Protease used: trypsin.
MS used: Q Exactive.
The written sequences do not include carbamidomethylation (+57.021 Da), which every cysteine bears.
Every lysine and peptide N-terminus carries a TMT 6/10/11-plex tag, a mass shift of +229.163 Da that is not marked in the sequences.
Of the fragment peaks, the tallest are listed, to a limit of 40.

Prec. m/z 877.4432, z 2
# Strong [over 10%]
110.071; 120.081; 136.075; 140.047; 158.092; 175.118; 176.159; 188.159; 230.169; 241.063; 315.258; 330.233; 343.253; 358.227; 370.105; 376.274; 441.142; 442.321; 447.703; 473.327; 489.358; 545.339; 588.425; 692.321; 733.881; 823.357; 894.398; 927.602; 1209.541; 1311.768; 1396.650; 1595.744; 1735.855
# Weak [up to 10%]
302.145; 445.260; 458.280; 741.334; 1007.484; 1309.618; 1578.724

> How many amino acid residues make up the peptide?
The peptide is 14 residues long.

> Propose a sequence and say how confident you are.
QSSCMALSDLLSGR (99%)

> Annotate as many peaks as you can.
y1-NH3 at 158.092, y1 at 175.118, intact tag at 230.169, y3-NH3 at 302.145, a1 at 330.233, b1 at 358.227, b2 at 445.260, y5 at 545.339, b4 at 692.321, b5 at 823.357, b6 at 894.398, b7 at 1007.484, b9 at 1209.541, y12 at 1309.618, y13 at 1396.650